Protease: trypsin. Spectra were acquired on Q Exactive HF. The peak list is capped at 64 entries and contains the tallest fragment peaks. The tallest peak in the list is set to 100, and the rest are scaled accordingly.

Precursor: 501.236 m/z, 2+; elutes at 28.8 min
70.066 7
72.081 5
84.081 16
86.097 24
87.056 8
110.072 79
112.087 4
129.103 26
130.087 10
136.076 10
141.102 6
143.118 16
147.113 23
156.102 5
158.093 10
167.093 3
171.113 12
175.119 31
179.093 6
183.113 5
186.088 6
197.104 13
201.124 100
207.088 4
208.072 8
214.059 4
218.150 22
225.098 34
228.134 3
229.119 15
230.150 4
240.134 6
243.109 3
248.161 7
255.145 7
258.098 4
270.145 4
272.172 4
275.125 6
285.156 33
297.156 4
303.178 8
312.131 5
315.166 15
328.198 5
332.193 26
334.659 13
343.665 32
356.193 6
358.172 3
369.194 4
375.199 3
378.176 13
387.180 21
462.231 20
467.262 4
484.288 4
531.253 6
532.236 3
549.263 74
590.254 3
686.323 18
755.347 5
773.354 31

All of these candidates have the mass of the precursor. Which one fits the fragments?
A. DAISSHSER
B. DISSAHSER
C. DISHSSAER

Which one? C, DISHSSAER.

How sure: 99%
Peak identities: 201.124 is a2; 110.072 is imm. H; 549.263 is y5; 225.098 is internal SH; 343.665 is y6^2; 175.119 is y1; 773.354 is y7; 86.097 is imm. L/I; 387.180 is y7^2; 462.231 is y4; 686.323 is y6; 229.119 is b2; 334.659 is y6-H2O^2; 378.176 is y7-H2O^2; 197.104 is internal SH-CO; 158.093 is y1-NH3; 531.253 is y5-H2O; 312.131 is internal SHS; 755.347 is y7-H2O; 207.088 is internal SH-H2O; 112.087 is imm. R-NH3; 532.236 is y5-NH3; 358.172 is y3-NH3; 375.199 is y3